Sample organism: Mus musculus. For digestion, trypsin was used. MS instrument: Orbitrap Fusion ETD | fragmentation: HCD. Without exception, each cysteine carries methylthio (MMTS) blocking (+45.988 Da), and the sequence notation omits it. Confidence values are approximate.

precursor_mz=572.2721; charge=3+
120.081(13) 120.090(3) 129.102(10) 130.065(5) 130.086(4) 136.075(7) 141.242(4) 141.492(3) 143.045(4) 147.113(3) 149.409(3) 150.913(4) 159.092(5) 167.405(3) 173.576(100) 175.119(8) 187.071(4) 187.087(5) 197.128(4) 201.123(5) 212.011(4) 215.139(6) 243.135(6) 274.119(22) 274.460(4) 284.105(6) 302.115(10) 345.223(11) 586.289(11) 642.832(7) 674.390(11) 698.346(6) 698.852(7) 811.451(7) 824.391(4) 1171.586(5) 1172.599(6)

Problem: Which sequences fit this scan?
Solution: DWELSGSEHTIDGIR
Match confidence: near certain

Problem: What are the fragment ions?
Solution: 274.12: a2; 345.22: y3; 586.29: y11^2; 674.39: y6; 302.12: b2; 175.12: y1; 811.45: y7; 698.85: y13-NH3^2; 642.83: y12^2; 284.11: b2-H2O; 1172.60: y11+i; 698.35: y13-H2O^2; 1171.59: y11; 159.09: imm W

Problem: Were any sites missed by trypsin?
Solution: None.

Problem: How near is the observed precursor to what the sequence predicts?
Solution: Calculation gives m/z 572.2726, hence an error of -0.8 ppm.